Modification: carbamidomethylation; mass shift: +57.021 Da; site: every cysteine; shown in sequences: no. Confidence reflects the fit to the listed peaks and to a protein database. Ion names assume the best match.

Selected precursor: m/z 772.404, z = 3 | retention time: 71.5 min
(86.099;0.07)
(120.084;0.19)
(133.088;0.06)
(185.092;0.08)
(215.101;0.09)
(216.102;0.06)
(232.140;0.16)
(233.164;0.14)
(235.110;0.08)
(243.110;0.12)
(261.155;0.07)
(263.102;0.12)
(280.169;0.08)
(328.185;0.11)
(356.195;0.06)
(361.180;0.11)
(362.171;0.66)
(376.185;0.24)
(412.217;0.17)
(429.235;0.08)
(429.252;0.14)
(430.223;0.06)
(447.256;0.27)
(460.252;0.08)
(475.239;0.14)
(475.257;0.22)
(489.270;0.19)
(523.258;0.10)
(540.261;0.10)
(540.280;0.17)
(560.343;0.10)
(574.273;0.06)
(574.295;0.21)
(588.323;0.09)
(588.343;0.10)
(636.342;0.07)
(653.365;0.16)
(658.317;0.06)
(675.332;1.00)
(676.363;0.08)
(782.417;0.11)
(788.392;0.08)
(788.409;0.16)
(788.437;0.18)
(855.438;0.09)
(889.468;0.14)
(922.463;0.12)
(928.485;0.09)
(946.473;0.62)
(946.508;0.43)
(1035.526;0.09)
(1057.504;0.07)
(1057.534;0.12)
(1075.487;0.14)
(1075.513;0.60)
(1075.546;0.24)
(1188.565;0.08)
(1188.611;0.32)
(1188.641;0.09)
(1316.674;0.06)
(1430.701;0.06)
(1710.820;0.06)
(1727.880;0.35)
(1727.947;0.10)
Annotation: 232.140 y_2, 361.180 y_3, 460.252 y_4, 574.295 y_5, 675.332 y_6, 788.437 y_7, 889.468 y_8, 946.508 y_9, 1075.546 y_10, 1188.611 y_11, 1316.674 y_12, 1430.701 y_13, 1727.880 y_16, 215.101 b_2, 362.171 b_3, 475.257 b_4, 588.343 b_5, 658.317 y_6-17, 928.485 y_9-18, 1057.534 y_10-18, 855.438 y_16-18^2, 447.256 a_4, 560.343 a_5, 185.092 int. PS, 243.110 int. NQ, 263.102 int. DF, 376.185 int. DFI, 412.217 int. PSLN, 489.270 int. DFIL, 540.280 int. PSLNQ, 653.365 int. PSLNQL, 86.099 imm(L/I), 120.084 imm(F)
Suggested sequence: VDFILPSLNQLEGTITNVEGR
Confidence: 45%
Other contenders: VDFILPSLNQIEGTITNVEGR (confidence 45%)

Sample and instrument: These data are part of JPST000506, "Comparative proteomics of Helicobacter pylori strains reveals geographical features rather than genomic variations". Experimental condition: organism: Helicobacter pylori. The proteins were cleaved with trypsin.